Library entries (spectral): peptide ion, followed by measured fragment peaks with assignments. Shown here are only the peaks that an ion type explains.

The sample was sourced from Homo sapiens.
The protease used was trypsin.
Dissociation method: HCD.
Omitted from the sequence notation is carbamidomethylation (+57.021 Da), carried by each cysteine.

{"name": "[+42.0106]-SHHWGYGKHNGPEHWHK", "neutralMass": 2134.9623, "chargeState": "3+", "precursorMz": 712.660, "moz": [147.113,159.091,239.114,249.098,252.109,266.161,267.109,275.125,284.172,296.151,324.146,376.173,404.168,452.244,470.251,557.752,571.268,590.246,607.310,623.778,623.961,624.291,647.267,706.657,773.870,810.332,833.403,833.866,857.898,866.908,890.427,918.401,926.429,926.911,935.436,986.451,987.447,995.443,1004.467,1141.529], "abundance": [19.9,11.8,10.3,40.7,7.7,26.3,100.0,8.2,50.0,14.6,29.9,30.5,69.8,8.8,19.3,27.3,24.3,25.8,8.5,15.9,10.6,15.7,13.5,31.8,30.7,15.7,14.5,21.1,17.5,60.0,31.9,10.2,9.5,37.4,38.8,8.0,11.7,30.1,46.6,17.5], "ion": ["y(1)","imm W","a(2)","b(2)-18","int. HN","y(2)-18","b(2)","int. HH","y(2)","int. HW-28","int. HW","a(3)","b(3)","y(3)-18","y(3)","b(9)-18^2","y(9)^2","b(4)","y(4)","b(10)^2","y(15)^3","y(15)^3+i","b(5)","parent-18^3","y(13)^2","b(6)","y(6)","b(14)^2","y(14)-18^2","y(14)^2","y(7)","b(15)-17^2","y(15)-18^2","b(15)^2","y(15)^2","y(8)-18","y(8)-17","b(8)","y(8)","y(9)"]}
Confidence: very strong, 99%

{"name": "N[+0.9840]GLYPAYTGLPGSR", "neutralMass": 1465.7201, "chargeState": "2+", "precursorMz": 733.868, "moz": [136.076,141.102,169.097,173.056,175.119,258.145,286.140,332.161,399.198,416.226,421.209,433.209,449.202,500.763,509.770,586.332,591.300,591.801,603.316,687.378,850.443,921.480,1018.533,1181.587], "abundance": [19.8,5.4,6.1,1.5,1.9,23.4,44.2,6.9,2.1,17.5,17.2,1.4,7.4,2.0,20.1,11.7,7.9,8.1,1.5,16.2,14.6,8.9,100.0,5.0], "ion": ["imm Y","int. PA-28","int. PA","b(2)","y(1)","a(3)","b(3)","int. YPA","y(4)-17","y(4)","a(4)","int. PAYT","b(4)","y(10)-18^2","y(10)^2","y(6)","y(11)^2","y(11)^2+i","int. PAYTGL","y(7)","y(8)","y(9)","y(10)","y(11)"]}
Confidence: very strong, 99%